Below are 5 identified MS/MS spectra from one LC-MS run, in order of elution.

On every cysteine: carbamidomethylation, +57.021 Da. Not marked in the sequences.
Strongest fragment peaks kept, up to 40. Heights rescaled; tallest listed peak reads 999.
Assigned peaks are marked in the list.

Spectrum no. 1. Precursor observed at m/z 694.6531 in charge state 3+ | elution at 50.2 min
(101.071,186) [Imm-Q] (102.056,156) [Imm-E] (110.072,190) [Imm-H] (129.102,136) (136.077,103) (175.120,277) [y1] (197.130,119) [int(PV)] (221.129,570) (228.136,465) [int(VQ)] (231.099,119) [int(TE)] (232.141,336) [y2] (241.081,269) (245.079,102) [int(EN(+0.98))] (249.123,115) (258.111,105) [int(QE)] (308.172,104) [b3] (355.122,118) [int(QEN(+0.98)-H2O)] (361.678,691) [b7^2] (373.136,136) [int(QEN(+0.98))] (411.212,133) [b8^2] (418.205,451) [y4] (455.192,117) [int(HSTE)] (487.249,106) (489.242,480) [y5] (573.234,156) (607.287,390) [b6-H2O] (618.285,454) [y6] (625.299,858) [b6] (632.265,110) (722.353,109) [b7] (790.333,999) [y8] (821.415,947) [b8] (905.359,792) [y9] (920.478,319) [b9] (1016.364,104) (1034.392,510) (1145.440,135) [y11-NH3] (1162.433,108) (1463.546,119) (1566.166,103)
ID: AVHSTEPVVQEN(+0.98)GDEAGEGR (99%)
Chemical formula: C84H132N26O36; Intensity explained: 79%

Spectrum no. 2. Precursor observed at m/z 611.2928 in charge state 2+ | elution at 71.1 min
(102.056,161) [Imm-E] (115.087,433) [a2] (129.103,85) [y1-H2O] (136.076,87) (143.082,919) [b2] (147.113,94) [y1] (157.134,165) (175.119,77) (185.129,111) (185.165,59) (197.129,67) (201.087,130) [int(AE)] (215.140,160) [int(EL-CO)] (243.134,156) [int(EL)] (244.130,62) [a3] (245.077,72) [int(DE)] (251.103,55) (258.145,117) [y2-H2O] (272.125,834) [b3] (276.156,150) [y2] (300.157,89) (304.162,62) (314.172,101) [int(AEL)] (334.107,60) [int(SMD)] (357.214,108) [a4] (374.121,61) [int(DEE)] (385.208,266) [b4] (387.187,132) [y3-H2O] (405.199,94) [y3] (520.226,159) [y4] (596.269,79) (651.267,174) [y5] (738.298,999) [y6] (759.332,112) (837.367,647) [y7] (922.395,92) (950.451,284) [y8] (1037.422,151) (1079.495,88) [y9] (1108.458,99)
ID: AAELVSMDEEK (99%)
Chemical formula: C50H84N12O21S; Intensity explained: 83%

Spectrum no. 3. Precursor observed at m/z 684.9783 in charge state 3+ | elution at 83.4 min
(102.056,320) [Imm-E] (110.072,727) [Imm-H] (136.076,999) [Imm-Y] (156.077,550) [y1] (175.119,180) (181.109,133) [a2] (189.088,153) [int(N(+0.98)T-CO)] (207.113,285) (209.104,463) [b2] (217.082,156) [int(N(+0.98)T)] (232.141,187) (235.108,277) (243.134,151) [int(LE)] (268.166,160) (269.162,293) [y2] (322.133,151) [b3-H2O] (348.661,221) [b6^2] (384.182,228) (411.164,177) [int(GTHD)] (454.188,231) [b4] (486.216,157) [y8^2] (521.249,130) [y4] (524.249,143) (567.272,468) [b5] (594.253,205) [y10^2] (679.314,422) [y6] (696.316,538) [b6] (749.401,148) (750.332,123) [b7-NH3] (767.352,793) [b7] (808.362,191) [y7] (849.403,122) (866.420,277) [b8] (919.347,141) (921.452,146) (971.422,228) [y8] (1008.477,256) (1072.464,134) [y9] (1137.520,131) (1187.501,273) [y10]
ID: HAMNLEAVN(+0.98)TYEGTHDIH (99%)
Chemical formula: C87H129N25O31S; Intensity explained: 78%

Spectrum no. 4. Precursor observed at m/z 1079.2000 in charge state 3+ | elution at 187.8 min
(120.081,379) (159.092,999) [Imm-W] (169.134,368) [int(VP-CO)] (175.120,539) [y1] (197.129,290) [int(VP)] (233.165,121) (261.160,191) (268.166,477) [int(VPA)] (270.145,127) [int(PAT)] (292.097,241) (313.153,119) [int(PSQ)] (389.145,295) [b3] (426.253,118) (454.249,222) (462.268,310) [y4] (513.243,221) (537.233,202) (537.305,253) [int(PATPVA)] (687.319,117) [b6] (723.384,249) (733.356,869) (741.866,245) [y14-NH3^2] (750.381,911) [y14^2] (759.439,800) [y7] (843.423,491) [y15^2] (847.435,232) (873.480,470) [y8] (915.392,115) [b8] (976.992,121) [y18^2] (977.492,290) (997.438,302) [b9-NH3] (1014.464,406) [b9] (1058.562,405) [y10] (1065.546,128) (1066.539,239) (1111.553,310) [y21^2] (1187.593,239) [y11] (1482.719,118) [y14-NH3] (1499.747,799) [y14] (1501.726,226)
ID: SDWLNANNVPATPVAWPSQEGQNPSLSSIR (90%)
Chemical formula: C141H215N41O47; Intensity explained: 71%

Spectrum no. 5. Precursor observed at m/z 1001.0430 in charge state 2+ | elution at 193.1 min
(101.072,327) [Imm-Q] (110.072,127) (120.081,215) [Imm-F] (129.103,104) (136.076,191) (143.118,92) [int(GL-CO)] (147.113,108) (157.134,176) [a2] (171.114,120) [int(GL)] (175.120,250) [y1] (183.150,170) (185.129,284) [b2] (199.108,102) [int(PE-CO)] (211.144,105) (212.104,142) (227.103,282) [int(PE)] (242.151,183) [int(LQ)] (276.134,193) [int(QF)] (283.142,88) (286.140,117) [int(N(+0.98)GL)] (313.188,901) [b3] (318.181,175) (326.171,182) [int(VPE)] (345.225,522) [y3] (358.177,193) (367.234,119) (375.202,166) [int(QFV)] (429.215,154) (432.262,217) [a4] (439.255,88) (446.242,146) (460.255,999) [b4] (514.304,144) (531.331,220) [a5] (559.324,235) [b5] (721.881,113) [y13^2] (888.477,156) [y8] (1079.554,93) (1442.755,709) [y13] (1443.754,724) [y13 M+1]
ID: ALQFVPETQVSLLDN(+0.98)GLR (90%)
Chemical formula: C89H145N23O29; Intensity explained: 78%

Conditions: The biological material was derived from Homo sapiens. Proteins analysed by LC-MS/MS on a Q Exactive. Recorded for this sample: method: Q Exactive, LC-MS/MS. Fragmented using HCD.